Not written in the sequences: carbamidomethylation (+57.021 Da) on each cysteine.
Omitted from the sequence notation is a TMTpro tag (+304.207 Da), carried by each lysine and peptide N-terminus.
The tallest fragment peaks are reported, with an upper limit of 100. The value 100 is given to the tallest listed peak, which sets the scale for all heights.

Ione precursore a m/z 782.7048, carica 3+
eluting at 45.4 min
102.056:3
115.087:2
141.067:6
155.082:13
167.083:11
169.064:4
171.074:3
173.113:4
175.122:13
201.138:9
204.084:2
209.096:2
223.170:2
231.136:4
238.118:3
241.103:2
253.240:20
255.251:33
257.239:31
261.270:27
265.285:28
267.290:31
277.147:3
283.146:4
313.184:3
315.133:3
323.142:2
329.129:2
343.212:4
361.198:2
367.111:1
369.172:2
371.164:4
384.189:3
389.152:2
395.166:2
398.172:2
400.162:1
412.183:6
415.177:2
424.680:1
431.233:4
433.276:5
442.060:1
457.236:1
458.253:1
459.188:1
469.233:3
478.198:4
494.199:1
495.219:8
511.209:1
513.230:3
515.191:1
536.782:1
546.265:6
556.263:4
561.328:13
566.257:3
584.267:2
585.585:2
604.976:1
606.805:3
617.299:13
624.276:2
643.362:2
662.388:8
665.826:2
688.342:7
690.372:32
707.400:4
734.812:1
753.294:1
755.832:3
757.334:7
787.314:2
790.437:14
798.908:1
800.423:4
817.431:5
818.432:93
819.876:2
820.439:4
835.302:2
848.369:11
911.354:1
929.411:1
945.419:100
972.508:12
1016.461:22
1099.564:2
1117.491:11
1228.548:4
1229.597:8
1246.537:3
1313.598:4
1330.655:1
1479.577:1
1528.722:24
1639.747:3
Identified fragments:
- 175.12: y(1)
- 431.23: y(3)
- 546.27: y(4)
- 617.30: y(5)
- 688.34: y(6)
- 848.37: y(7)
- 424.68: y(7)++
- 945.42: y(8)
- 1016.46: y(9)
- 1117.49: y(10)
- 1246.54: y(11)
- 433.28: b(1)
- 561.33: b(2)
- 690.37: b(3)
- 818.43: b(4)
- 972.51: b(6)
- 1229.60: b(8)
- 1330.66: b(9)
- 1228.55: y(11)-H2O
- 755.83: y(14)-H2O++
- 819.88: y(15)-H2O++
- 800.42: b(4)-H2O
- 662.39: a(3)
- 790.44: a(4)
- 155.08: int(PG)
- 329.13: int(APC)
- 400.16: int(APCA)
- 412.18: int(EQPG)
- 513.23: int(PGQET)
- 515.19: int(PCAAD)
- 584.27: int(PGQETA)
- 102.06: Imm-E
Likeliest peptide: QQEQPGQETAPCAADQQR
Conf.: 0.99
Elemental formula: C88[13C]7H153N29[15N]2O36S | Calculated mass: 2345.0991 Da | Precursor error: -2.8 ppm | Share of listed intensity explained: 53% | Cleavages seen: 15 of 17 | Protein match: Lipopolysaccharide-responsive and beige-like anchor protein (Lrba, A0A9J7F2H9) | Position in protein: 1280-1297 | Organism: Cricetulus griseus | Neutral mass: 2345.093 Da

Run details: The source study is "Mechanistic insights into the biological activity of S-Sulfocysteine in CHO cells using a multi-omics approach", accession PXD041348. Species: Cricetulus griseus. The sample: run type: fraction series; strain: CHO-K1 GS; material: cells; extract: tryptic peptides, high pH reversed-phase fraction; fraction: fraction 1. The enzyme used for digestion was trypsin. Instrument = timsTOF Pro.